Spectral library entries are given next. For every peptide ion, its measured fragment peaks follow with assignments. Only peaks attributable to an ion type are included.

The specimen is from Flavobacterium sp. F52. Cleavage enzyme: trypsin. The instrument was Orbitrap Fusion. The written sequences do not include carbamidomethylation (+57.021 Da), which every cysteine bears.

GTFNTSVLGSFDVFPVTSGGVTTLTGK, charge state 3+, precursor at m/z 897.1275
	287.17: 4 y3-H2O
	305.18: 6 y3
	407.15: 10 internal GSFD
	418.27: 6 y4
	504.21: 4 b5-NH3
	511.28: 13 y11^2+
	519.32: 8 y5
	521.23: 12 b5
	590.25: 7 b6-H2O
	600.33: 6 y13-H2O^2+
	608.27: 5 b6
	609.34: 100 y13^2+
	620.36: 12 y6
	674.37: 6 y14-NH3^2+
	682.87: 43 y14^2+
	689.32: 18 b7-H2O
	707.34: 17 b7
	719.43: 6 y7
	776.44: 16 y8
	802.41: 17 b8-H2O
	803.39: 11 b8-NH3
	820.42: 10 b8
	833.47: 55 y9
	877.44: 7 b9
	920.50: 42 y10
	946.46: 4 b10-H2O
	1021.55: 52 y11
	1120.61: 5 y12
	1217.67: 50 y13
	1226.57: 9 b12
	1325.63: 4 b13
Estimated confidence: very high, 99%

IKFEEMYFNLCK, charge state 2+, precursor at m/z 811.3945
	242.19: 23 b2
	307.14: 20 y2
	420.22: 24 y3
	647.34: 20 b5
	681.34: 19 y5
	738.34: 15 b11^2+
	754.85: 100 y11^2+
	802.40: 45 precursor-H2O^2+
	844.39: 35 y6
	845.40: 36 y6 13C
	975.45: 15 y7
Estimated confidence: high, 90%